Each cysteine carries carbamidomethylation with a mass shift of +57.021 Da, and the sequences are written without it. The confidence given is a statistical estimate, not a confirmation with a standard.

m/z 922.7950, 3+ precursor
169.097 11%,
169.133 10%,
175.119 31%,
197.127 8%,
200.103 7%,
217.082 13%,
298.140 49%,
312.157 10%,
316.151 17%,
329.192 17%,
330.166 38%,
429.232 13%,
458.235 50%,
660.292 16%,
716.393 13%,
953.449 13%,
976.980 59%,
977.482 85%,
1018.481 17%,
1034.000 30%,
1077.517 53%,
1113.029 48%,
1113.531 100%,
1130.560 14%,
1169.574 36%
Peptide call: VSELLASNPSFVFFSLRPDSDEGPR
P(correct): 90%
Monoisotopic mass: 2765.3661 Da | Share of listed intensity explained: 89% | Backbone bonds with an ion: 10 of 24 | Organism: Pseudomonas aeruginosa | Observed mass: 2765.363 Da | Order not fixed by the main ion series: V1-E3, P9-D19, S20-D21, G23-P24
Identified fragments:
169.097 11% [b2-H2O],
169.133 10% [?],
175.119 31% [y1],
197.127 8% [?],
200.103 7% [?],
217.082 13% [int SE],
298.140 49% [b3-H2O],
312.157 10% [int SEL-H2O],
316.151 17% [b3],
329.192 17% [y3],
330.166 38% [int SEL],
429.232 13% [b4],
458.235 50% [y4],
660.292 16% [y6],
716.393 13% [?],
953.449 13% [?],
976.980 59% [y17++],
977.482 85% [y17++ M+1],
1018.481 17% [?],
1034.000 30% [y18++],
1077.517 53% [y19++],
1113.029 48% [y20++],
1113.531 100% [y20++ M+1],
1130.560 14% [?],
1169.574 36% [y21++]

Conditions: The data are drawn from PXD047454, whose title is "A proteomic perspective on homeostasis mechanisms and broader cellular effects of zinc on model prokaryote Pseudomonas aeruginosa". Species of origin: Pseudomonas aeruginosa PAO1. Experimental condition: material: cells; medium: M9 minimal medium; time: 16 h (mid-log phase). The digesting enzyme was trypsin. Spectrometer: Q Exactive.